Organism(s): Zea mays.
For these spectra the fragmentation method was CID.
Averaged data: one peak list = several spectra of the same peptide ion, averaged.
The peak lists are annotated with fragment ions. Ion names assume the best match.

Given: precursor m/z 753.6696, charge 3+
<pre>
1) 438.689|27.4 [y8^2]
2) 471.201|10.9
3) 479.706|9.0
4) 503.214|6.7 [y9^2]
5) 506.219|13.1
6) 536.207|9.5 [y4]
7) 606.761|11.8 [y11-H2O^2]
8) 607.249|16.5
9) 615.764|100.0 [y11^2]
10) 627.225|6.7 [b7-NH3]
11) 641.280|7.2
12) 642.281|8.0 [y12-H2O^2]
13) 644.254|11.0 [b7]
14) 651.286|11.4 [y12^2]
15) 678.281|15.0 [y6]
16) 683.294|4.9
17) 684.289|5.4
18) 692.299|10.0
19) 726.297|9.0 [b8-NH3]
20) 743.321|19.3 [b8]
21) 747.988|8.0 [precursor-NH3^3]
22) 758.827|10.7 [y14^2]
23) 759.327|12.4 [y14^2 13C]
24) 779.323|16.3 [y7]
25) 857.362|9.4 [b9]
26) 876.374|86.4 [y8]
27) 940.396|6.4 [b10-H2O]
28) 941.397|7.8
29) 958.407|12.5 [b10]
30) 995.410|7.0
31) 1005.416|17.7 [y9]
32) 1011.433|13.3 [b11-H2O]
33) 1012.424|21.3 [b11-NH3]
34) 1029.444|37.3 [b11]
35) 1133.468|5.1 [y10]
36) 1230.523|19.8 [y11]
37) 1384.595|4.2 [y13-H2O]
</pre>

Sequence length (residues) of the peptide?
A total of 22 residues.

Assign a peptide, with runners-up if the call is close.
GAENSGQVNTAPQEPTAANC[+57.0215]DK
Confidence in the match: very strong, 99%
Other contenders: none

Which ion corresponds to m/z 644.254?
The peak at m/z 644.254 is assigned to b7, which represents the first 7 residues (GAENSGQ), charge 1+.

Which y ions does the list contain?
y4, y6, y7, y8, y9, y10, y11, y12 and y14.